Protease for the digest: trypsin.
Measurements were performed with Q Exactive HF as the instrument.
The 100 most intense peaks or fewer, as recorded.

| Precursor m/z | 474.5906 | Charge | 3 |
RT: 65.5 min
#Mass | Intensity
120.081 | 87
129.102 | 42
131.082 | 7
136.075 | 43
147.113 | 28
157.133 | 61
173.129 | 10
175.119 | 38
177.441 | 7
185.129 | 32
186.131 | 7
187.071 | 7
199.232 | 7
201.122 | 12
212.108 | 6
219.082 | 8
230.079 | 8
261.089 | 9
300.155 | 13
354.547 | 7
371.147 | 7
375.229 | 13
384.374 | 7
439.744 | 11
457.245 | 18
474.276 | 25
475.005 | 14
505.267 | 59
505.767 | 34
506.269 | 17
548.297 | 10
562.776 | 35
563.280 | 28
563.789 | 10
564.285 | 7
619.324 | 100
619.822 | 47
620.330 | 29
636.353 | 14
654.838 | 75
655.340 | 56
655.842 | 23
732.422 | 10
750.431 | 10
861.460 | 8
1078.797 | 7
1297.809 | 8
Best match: IALDMEIAAYRR (prob. 99%)
PTMs: none; Monoisotopic mass: 1420.7497 Da; Error: +0.2 ppm; Matched intensity: 66%; Cleavages seen: 8 of 11; Observed mass: 1420.750 Da; Order taken from the database: A8-R11
Annotation:
| m/z | ion |
|---|---|
| 136.075 | immonium Y |
| 157.133 | a2 |
| 175.119 | y1 |
| 185.129 | b2 |
| 186.131 | b2 iso1 |
| 261.089 | internal ME |
| 300.155 | internal ALD |
| 375.229 | y6++ |
| 439.744 | y7++ |
| 505.267 | y8++ |
| 505.767 | y8++ iso1 |
| 506.269 | y8++ iso2 |
| 548.297 | y4-NH3 |
| 562.776 | y9++ |
| 563.280 | y9++ iso1 |
| 619.324 | y10++ |
| 619.822 | y10++ iso1 |
| 636.353 | y5 |
| 654.838 | y11++ |
| 655.340 | y11++ iso1 |
| 655.842 | y11++ iso2 |
| 732.422 | y6-NH3 |
| 861.460 | y7-NH3 |